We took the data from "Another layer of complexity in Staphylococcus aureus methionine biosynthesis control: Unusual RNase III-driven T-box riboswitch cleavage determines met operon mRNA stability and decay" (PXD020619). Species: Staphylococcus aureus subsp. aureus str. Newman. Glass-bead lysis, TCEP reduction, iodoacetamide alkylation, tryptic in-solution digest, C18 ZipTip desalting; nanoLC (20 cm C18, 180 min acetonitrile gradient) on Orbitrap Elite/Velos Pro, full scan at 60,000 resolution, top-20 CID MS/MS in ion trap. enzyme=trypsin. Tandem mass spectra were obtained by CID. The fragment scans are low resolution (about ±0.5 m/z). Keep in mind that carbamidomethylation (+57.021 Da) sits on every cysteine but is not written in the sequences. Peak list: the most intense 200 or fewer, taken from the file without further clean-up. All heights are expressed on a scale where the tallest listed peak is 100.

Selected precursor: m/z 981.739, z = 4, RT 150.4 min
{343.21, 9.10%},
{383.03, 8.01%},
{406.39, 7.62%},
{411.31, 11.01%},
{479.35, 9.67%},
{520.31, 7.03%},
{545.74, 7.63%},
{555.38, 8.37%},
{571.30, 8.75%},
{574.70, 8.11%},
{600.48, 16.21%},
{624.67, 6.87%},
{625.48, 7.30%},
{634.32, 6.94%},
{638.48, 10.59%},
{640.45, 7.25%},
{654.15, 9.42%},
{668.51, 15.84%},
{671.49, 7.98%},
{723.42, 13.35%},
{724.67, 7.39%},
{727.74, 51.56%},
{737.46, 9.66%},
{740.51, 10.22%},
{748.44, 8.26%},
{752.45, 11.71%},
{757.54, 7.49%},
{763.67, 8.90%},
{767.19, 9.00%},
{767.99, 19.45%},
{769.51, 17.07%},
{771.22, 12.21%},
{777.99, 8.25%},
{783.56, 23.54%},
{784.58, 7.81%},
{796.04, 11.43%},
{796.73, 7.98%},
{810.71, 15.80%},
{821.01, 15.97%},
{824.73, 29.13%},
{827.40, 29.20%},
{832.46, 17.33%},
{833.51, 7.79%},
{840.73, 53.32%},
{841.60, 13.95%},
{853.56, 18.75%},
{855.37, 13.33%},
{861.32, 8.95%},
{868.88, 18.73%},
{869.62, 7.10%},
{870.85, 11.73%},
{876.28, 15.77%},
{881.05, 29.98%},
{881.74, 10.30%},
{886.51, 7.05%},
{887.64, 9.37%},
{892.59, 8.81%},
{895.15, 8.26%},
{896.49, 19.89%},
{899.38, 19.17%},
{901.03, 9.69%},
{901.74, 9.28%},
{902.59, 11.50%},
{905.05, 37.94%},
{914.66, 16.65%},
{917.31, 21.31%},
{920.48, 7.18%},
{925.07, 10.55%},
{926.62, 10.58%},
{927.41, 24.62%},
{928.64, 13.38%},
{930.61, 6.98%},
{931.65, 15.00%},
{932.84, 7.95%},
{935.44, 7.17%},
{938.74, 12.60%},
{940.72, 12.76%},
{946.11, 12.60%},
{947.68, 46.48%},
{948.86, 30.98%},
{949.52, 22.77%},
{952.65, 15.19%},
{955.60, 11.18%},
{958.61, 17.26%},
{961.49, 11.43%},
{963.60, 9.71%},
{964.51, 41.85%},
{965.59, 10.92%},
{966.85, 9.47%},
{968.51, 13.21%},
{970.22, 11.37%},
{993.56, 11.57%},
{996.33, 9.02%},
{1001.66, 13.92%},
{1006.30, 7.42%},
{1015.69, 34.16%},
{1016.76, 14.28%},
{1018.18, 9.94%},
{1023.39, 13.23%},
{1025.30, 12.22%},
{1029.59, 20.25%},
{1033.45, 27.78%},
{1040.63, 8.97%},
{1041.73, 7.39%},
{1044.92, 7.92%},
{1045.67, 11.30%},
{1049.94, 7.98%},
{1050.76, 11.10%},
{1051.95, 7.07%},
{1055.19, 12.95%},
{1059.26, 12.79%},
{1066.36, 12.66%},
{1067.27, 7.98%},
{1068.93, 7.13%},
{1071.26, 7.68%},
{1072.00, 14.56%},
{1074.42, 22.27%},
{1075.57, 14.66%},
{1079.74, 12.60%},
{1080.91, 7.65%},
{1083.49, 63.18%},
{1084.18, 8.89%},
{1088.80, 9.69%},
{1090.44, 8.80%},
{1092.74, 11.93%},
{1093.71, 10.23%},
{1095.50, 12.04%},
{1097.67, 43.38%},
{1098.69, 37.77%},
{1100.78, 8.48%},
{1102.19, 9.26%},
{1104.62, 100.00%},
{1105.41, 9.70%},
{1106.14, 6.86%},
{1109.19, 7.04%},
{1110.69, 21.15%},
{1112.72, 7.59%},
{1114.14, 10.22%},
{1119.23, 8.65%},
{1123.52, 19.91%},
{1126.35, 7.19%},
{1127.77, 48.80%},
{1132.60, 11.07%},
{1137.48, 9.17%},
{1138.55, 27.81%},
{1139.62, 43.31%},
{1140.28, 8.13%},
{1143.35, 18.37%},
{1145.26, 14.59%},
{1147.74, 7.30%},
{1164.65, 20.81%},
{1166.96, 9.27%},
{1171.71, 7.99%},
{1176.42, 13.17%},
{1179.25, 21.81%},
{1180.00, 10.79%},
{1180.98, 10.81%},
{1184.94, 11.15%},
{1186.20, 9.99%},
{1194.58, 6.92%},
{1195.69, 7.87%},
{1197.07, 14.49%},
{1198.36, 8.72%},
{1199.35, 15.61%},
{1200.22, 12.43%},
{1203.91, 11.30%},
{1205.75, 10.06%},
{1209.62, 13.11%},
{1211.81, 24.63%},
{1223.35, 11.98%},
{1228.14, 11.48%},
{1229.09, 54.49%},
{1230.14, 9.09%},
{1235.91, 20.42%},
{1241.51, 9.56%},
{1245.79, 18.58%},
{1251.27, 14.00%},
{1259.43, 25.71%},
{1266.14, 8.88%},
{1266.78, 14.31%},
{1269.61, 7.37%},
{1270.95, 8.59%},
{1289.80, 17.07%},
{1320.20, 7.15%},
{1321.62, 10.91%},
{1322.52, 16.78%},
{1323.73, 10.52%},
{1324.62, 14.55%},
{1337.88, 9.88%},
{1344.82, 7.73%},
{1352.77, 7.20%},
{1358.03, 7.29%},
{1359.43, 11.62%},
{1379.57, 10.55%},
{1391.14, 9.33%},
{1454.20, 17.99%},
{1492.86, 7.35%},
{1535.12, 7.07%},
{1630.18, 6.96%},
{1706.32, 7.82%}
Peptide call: QAIDAGVDIIDTAVASMSGLTSQPSANSLYYALNGFPR(+10) (prob. 35%)
Precursor neutral mass: 3922.927 Da
Annotated peaks: 600.48 -> y5, 947.68 -> y8, 1110.69 -> y9, 840.73 -> y15^2+, 1055.19 -> y19^2+, 1083.49 -> y20^2+, 1015.69 -> b21^2+, 1059.26 -> b22^2+, 1171.71 -> b24^2+, 1194.58 -> b12-H2O, 948.86 -> y8 iso1